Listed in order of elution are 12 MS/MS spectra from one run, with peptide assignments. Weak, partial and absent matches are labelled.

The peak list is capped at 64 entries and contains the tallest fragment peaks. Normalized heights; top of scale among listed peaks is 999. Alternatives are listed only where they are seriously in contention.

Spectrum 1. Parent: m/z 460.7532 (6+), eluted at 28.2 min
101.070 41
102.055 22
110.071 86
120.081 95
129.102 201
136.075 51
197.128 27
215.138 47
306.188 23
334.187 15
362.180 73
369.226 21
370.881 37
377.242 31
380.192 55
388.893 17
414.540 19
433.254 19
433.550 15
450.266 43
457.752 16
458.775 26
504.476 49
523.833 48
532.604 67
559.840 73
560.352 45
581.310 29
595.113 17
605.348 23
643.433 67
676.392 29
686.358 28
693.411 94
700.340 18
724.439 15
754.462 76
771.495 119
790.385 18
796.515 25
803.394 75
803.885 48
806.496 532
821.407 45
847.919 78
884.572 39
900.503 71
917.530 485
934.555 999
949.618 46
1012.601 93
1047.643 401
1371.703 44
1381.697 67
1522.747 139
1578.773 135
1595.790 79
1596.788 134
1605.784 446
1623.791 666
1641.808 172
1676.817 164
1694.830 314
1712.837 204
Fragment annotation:
101.070  immonium Q
102.055  a1+
110.071  immonium H
136.075  immonium Y
215.138  a2+
362.180  b3-H2O+
380.192  b3+
457.752  prec-H2O^6
559.840  y9++
605.348  y4-NH3+
676.392  y5-NH3+
693.411  y5+
806.496  y6+
821.407  b15++
847.919  b16-H2O++
917.530  y7-NH3+
934.555  y7+
1047.643  y8+
1522.747  b14-H2O+
1623.791  b15-H2O+
1641.808  b15+
1694.830  b16-H2O+
1712.837  b16+
Possible sequences:
  ELHVKPGGQHREDGTALQLAKRRY (0.90)

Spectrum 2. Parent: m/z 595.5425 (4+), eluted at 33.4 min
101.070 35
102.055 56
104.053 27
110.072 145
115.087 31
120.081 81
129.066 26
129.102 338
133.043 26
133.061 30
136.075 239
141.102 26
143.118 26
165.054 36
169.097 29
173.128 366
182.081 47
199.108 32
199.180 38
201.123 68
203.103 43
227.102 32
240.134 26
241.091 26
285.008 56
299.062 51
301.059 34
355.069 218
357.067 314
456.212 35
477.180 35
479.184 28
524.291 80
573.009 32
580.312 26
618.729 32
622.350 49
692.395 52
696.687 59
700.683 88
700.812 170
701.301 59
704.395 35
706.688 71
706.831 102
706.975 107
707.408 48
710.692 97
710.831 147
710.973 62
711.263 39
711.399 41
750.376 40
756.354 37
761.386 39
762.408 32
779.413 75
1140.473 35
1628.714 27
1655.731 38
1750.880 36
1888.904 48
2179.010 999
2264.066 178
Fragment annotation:
101.070  immonium Q
102.055  immonium E
136.075  immonium Y
173.128  a2+
201.123  b2+
240.134  int. APA
456.212  y8++
524.291  int. PRAQA
700.812  y12++
1140.473  y10+
1655.731  y15+
2179.010  y20+
Possible sequences:
  SIPRAQAPASPYNDYEGRKGDS (0.60)
  other (0.40)

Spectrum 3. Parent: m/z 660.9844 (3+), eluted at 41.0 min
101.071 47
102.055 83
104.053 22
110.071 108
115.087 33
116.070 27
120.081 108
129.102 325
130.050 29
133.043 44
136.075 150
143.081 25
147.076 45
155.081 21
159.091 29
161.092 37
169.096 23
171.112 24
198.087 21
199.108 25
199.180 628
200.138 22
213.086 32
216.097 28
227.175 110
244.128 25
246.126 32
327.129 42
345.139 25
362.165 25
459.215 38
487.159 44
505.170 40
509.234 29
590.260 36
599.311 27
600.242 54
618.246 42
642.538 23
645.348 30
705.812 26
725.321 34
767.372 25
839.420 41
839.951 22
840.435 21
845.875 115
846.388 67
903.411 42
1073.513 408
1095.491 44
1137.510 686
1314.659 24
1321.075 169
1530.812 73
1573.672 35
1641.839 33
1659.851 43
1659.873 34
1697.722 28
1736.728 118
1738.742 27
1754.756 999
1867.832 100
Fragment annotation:
102.055  immonium E
104.053  immonium M
110.071  immonium H
133.043  immonium C(cam)
136.075  immonium Y
171.112  int. IG
198.087  int. GGT-H2O
199.180  a2+
216.097  int. GGT
227.175  b2+
345.139  int. GGTE
705.812  y11++
903.411  y7+
1073.513  y9-CH4SO+
1137.510  y9+
1697.722  y14+
1736.728  y15-H2O+
1754.756  y15+
1867.832  y16+
Possible sequences:
  IIGGTEC[+57.0215]IPHSRPYM[+15.9949]AY (0.90)

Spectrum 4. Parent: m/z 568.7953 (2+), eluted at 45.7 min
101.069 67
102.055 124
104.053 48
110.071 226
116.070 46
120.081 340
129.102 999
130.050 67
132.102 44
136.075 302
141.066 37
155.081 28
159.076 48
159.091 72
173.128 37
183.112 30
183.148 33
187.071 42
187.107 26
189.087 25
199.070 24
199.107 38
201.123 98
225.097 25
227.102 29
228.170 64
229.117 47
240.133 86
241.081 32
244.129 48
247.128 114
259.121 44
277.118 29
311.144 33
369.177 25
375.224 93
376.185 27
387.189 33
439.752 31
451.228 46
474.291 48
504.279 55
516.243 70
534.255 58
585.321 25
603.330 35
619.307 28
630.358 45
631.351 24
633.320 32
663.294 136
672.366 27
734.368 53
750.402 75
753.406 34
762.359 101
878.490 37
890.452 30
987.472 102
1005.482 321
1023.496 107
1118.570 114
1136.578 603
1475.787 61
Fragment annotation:
102.055  a1+
120.081  immonium F
130.050  b1+
132.102  y1+
229.117  y2-H2O+
241.081  b2-H2O+
247.128  y2+
259.121  b4-NH3++
369.177  b3-H2O+
375.224  y3+
376.185  int. FEV
387.189  b3+
439.752  y7++
474.291  y4+
504.279  y8++
516.243  b4-H2O+
534.255  b4+
585.321  y5-H2O+
603.330  y5+
663.294  b5+
734.368  a6+
750.402  y6+
762.359  b6+
878.490  y7+
890.452  b7+
987.472  b8-H2O+
1005.482  b8+
1136.578  prec+
Possible sequences:
  [+42.0106]-SEKFEVKDL (0.99)

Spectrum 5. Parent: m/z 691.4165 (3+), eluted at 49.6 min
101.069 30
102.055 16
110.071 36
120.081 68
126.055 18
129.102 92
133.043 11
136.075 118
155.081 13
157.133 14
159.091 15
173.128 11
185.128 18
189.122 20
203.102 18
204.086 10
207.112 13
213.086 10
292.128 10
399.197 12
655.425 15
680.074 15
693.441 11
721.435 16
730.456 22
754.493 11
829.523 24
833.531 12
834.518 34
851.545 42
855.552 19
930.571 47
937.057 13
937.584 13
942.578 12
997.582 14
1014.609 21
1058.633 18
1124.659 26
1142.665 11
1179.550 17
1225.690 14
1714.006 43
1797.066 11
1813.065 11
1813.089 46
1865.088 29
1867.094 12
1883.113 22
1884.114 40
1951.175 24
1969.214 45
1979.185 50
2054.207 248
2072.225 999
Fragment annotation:
101.069  a1+
136.075  immonium Y
189.122  y2+
721.435  b7-NH3+
730.456  y7+
829.523  y8+
833.531  b8-H2O+
834.518  b8-NH3+
851.545  b8+
930.571  y9+
997.582  b9-NH3+
1014.609  b9+
1058.633  y10+
1124.659  b10-H2O+
1142.665  b10+
1225.690  b11-H2O+
1714.006  b15+
1813.089  b16+
1867.094  b17-NH3+
1884.114  b17+
1979.185  b18-H2O+
2072.225  prec+
Possible sequences:
  QALLRGVLYQTVSRKVALG (0.99)

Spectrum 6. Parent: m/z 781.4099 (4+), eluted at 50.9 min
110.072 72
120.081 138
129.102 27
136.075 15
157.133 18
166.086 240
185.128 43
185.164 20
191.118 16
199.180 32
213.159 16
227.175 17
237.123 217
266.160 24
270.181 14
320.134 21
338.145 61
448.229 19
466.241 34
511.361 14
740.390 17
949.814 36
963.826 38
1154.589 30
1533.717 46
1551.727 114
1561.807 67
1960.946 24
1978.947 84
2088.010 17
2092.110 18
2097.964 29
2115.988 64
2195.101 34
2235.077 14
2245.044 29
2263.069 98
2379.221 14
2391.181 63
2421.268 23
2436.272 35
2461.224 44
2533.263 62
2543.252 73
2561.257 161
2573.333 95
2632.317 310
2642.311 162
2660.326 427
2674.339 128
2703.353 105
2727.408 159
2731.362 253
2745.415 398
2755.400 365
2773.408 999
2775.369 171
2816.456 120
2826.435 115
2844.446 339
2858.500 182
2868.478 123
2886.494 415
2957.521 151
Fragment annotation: nothing assigned
Possible sequences: unassigned

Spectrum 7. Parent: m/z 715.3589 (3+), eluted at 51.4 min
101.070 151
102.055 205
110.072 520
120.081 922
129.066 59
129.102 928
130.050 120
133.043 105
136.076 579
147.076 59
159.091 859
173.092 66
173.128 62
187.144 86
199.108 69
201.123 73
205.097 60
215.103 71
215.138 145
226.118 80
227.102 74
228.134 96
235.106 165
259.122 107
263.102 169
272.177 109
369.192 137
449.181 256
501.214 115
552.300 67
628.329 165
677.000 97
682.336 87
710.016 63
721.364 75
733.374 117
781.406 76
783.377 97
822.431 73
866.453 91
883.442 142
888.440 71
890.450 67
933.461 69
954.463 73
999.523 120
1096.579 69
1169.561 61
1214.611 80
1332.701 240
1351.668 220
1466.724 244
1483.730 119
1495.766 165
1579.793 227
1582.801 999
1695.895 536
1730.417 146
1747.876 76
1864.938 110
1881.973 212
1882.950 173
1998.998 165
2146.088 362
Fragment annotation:
101.070  immonium Q
110.072  immonium H
120.081  immonium F
136.076  immonium Y
159.091  immonium W
173.128  int. IS-CO
201.123  int. IS
215.103  y2-NH3+
235.106  a2+
263.102  b2+
369.192  y3+
449.181  b3+
866.453  y8-NH3+
888.440  b15++
1096.579  y10+
1332.701  y12+
1495.766  y13+
1582.801  y14+
1695.895  y15+
1864.938  y16-NH3+
1881.973  y16+
Possible sequences:
  FDWISYHVGRSLVSQHNV (0.90)

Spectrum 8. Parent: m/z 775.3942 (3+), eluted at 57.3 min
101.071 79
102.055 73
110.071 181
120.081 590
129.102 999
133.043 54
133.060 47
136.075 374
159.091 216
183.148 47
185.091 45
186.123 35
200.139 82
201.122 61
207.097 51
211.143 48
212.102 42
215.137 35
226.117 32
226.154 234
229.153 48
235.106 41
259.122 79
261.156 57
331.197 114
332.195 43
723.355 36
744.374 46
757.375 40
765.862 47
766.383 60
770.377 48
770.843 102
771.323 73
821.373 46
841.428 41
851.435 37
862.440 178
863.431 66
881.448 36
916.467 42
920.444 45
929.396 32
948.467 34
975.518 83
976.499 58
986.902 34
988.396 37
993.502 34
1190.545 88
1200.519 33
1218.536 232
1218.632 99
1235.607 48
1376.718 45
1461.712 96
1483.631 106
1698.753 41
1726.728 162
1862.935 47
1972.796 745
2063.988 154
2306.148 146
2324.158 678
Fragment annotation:
101.071  immonium Q
102.055  immonium E
129.102  a2+
133.060  y1+
136.075  immonium Y
159.091  immonium W
261.156  y2+
332.195  y3+
723.355  y12-NH3++
821.373  y7+
862.440  b8+
920.444  y8+
975.518  b9+
1218.632  b11+
2063.988  b18+
2324.158  prec+
Possible sequences:
  GVYVRATDLKDWVQETMAKN (0.90)

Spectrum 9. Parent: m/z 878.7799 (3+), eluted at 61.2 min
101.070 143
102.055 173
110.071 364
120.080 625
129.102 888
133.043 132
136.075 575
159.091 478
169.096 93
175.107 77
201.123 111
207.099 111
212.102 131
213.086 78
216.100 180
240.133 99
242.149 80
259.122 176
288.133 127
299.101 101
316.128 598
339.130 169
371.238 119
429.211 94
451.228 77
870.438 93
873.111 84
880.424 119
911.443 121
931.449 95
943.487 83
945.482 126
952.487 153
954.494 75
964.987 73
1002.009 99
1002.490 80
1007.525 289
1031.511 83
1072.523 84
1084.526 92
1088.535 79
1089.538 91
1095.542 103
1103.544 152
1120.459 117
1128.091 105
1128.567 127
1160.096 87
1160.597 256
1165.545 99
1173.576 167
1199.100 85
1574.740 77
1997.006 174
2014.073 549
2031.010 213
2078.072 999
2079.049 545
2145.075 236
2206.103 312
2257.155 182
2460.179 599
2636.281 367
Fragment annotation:
101.070  immonium Q
102.055  immonium E
120.080  immonium F
133.043  immonium C(cam)
159.091  immonium W
175.107  y2+
288.133  a2+
316.128  b2+
429.211  b3+
873.111  prec-NH3+++
931.449  b15++
1088.535  b18++
1103.544  y20++
1128.091  y21-CH4SO++
1160.096  y21++
1173.576  b20++
2031.010  b17-NH3+
2078.072  y19+
2206.103  y20+
2460.179  b21+
Possible sequences:
  WEIQPATFRC[+57.0215]VLGRM[+15.9949]SVQLGNVG (0.90)

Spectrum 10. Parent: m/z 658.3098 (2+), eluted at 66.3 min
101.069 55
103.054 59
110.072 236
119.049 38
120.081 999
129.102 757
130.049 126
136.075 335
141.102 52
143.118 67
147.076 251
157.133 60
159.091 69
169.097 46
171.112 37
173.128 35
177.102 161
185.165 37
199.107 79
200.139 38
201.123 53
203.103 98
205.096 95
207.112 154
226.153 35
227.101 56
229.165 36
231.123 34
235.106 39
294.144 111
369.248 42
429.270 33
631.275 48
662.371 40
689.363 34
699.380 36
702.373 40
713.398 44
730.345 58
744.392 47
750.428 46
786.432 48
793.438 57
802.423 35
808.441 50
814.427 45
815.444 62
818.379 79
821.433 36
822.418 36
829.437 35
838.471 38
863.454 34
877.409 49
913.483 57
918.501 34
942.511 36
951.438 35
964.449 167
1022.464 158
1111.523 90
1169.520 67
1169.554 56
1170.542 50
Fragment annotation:
110.072  immonium H
120.081  immonium F
130.049  y1-NH3+
147.076  y1+
177.102  a2+
205.096  b2+
207.112  int. FS-CO
235.106  int. FS
294.144  y2+
631.275  y5+
730.345  y6+
877.409  y7+
951.438  b8+
964.449  y8+
1022.464  b9+
1111.523  y9+
1169.554  b10+
Possible sequences:
  GFFSFVHEAFQ (0.99)

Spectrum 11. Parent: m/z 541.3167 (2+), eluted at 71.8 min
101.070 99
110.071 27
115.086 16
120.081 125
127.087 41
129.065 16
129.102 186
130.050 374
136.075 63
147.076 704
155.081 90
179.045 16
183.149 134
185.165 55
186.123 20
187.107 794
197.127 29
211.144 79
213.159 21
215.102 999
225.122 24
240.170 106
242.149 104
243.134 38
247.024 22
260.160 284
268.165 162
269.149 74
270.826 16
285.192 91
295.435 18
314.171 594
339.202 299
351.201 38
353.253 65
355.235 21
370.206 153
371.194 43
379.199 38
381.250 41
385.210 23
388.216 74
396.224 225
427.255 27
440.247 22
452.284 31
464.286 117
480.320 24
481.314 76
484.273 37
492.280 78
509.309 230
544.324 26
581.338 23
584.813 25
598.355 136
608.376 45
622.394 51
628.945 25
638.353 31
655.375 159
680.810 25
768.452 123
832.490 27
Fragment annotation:
101.070  immonium Q
127.087  int. GP-CO
129.065  y1-H2O+
130.050  y1-NH3+
147.076  y1+
155.081  int. GP
183.149  int. PI-CO
185.165  int. VL-CO
187.107  a2+
211.144  int. PI
213.159  int. VL
215.102  b2+
242.149  y2-H2O+
243.134  y2-NH3+
260.160  y2+
268.165  int. LGP
314.171  b3+
339.202  int. PIQ
355.235  int. IQL
370.206  y3-H2O+
371.194  y3-NH3+
381.250  int. LGPI
388.216  y3+
396.224  int. GPIQ
427.255  b4+
452.284  int. PIQL
484.273  b5+
598.355  y5+
638.353  y6-NH3+
655.375  y6+
768.452  y7+
Possible sequences:
  DVVLGPIQLQ (0.99)

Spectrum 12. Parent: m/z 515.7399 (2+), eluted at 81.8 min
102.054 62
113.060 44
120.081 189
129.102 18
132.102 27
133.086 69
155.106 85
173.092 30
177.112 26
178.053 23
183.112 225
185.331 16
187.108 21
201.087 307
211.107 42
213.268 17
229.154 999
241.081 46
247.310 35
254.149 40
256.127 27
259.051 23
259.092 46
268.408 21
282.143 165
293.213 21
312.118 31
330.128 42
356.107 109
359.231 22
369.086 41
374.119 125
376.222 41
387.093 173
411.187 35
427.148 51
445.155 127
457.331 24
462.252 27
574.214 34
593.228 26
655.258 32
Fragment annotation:
102.054  immonium E
120.081  immonium F
132.102  y1+
173.092  int. AE-CO
183.112  a2+
201.087  int. AE
211.107  b2+
229.154  y2+
241.081  int. EE-H2O
254.149  a3+
259.092  int. EE
282.143  b3+
312.118  int. AEE-H2O
330.128  int. AEE
356.107  int. EED-H2O
374.119  int. EED
376.222  y3+
411.187  b4+
445.155  int. AEED
655.258  b6+
Possible sequences:
  [-17.0265]-QVAEEDFPL (0.90)

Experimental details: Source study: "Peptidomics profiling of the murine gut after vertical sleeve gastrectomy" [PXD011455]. The sample material stems from Mus musculus. Enzyme field: none; sample not digested. For these measurements the instrument was Q Exactive.